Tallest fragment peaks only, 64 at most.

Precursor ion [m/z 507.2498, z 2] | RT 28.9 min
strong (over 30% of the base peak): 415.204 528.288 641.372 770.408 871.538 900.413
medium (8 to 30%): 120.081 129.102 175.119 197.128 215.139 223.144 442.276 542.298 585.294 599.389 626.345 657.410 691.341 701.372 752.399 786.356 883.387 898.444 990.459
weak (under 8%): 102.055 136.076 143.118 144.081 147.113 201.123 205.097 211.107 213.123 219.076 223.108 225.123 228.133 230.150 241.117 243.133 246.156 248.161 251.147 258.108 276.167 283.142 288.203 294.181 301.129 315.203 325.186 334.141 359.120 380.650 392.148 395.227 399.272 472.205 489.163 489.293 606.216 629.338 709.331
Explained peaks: 102.055: immonium E; 120.081: immonium F; 129.102: y1-H2O; 147.113: y1; 211.107: b2-NH3; 228.133: b2; 230.150: y2-H2O; 248.161: y2; 395.227: y3; 472.205: b4; 542.298: y4; 786.356: y6; 883.387: y7-NH3; 900.413: y7
Possible sequences:
1. INEDFFTK [very likely, 90%]
Mods: none | Molecular formula: C47H68N10O15 | Calculated mass: 1012.4866 Da | Explained intensity: 16% | Protein's organism: Chlamydomonas reinhardtii

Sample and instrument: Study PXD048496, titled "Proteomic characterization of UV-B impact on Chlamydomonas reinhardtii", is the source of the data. The material is from Chlamydomonas reinhardtii. Cells disrupted with glass beads; membrane-enriched pellet solubilized in SDS/Laemmli, stacked in NuPAGE gel, in-gel trypsin digestion; nanoLC-MS/MS on a C18 column with 120-min gradient, Q Exactive HF, label-free. Sample conditions: material: cells, membrane-enriched pellet; treatment: UV-B; time: 16 h; medium: High Salt Medium. Digestion enzyme: trypsin. Instrument of acquisition: Q Exactive HF.